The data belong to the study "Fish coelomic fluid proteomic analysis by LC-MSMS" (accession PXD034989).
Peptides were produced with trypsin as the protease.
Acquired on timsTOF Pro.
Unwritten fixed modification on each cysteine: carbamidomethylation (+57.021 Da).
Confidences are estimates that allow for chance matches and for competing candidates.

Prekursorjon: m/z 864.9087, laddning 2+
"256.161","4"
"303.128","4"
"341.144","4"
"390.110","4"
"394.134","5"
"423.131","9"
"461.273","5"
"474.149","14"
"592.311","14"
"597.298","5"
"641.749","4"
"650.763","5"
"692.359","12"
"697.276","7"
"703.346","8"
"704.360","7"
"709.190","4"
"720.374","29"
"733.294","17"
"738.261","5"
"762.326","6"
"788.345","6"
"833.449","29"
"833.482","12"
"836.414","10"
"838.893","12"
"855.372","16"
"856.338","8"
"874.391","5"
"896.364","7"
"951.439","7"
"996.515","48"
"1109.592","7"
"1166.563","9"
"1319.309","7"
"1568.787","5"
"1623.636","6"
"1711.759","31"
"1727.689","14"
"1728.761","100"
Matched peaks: 461.273 (y4+); 592.311 (y5+); 720.374 (y6+); 833.449 (y7+); 996.515 (y8+); 1109.592 (y9+); 733.294 (b7+); 896.364 (b8+); 703.346 (y6-NH3+); 474.149 (b5-H2O+); 303.128 (int SSQ)
Match: DDSSSQLYLQMNSLK
Chance of being right: 90%
Formula: C72H117N19O28S
Theoretical neutral mass: 1727.8036 Da
Error: -0.4 ppm
Share of listed intensity explained: 36%
Cleavages seen: 6 of 14